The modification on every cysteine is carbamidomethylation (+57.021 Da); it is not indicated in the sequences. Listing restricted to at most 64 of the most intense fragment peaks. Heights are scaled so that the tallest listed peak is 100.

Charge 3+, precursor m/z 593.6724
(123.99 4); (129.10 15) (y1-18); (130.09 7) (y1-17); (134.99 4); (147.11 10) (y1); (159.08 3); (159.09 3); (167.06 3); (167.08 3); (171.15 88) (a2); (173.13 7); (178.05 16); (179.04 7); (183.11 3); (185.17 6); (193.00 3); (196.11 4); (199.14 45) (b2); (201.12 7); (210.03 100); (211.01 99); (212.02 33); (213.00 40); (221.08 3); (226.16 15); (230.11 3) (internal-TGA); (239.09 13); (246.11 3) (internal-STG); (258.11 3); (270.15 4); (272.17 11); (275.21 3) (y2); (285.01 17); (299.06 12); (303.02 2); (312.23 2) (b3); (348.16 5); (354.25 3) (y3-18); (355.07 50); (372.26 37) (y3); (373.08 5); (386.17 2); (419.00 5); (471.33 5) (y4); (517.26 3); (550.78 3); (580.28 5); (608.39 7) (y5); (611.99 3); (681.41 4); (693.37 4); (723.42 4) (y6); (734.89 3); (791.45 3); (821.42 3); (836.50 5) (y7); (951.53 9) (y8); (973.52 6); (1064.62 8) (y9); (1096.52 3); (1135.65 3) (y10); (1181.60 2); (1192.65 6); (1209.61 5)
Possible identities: {"VVLSSTGALDLDHVPKK": "99%"}
Mods: none
Calculated mass: 1777.9938 Da
Explained intensity: 32%
Bonds covered: 12 of 16
Protein match: Dihydrolipoyl dehydrogenase (LtaPh_3235200, A0A640KRD1)
Protein positions: 169-185
Observed mass: 1777.995 Da
Order not fixed by the main ion series: S4-G7

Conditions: Organisms in this study: Leishmania tarentolae and Trypanosoma cruzi cruzi. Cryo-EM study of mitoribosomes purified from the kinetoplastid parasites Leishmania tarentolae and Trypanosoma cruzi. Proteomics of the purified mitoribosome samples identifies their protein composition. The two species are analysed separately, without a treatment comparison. The digest was prepared with trypsin. Run on Q Exactive.